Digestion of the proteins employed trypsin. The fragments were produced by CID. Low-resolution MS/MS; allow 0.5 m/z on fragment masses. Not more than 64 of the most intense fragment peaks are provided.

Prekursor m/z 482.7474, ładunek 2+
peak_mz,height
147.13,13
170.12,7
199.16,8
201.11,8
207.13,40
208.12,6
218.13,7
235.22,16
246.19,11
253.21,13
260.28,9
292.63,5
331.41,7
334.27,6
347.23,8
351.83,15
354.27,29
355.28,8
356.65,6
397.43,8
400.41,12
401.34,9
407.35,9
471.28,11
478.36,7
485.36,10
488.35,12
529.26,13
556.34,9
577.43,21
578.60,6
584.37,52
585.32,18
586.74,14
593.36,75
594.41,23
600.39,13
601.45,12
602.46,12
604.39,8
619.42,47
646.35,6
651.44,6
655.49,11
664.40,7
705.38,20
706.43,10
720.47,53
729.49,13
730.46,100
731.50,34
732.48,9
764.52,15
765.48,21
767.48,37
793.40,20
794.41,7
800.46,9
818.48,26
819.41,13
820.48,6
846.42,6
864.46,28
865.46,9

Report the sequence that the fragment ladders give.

The precursor at m/z 482.7474 with charge 2+ has a neutral mass of 963.480 Da.

The y ladder begins at 19.018 (water plus a proton) and is read from the C-terminus:
y1 147.13: +128.11 = K/Q
y2 260.28: +113.15 = L/I
y3 331.41: +71.13 = A
y4 478.36: +146.95 = F
y5 593.36: +115.00 = D
y6 730.46: +137.10 = H
What is left from the last y ion to MH+: 234.03 = a mass that would fit A + Y, or F + S, or H + P, or M(+15.99) + S

b ions in order from the N-terminus, measured from a proton (1.007):
b2 235.22: +234.21 = a mass that would fit A + Y, or F + S, or H + P, or M(+15.99) + S
b 705.38: +470.16 = a gap of unknown composition
b 818.48: +113.10 = L/I
Last b -> MH+ - H2O (whole peptide): 128.00 = K/Q

Putting the steps together: (234.21 Da)HDFAL(K/Q). This is not a full sequence. Any L could be I.

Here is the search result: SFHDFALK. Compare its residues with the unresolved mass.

234.21 Da is SF, whose residues add up to 234.100.
Total: 963.481 Da calculated, 963.480 Da from the precursor.

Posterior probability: 99%
What each peak is: 730.46: y6, 593.36: y5, 207.13: a2, 731.50: y6 13C, 354.27: b3-H2O, 818.48: b7, 594.41: y5 13C, 705.38: b6, 235.22: b2, 147.13: y1, 819.41: b7 13C, 706.43: b6 13C, 260.28: y2, 800.46: b7-H2O, 355.28: b3-H2O 13C, 218.13: b2-NH3, 331.41: y3, 478.36: y4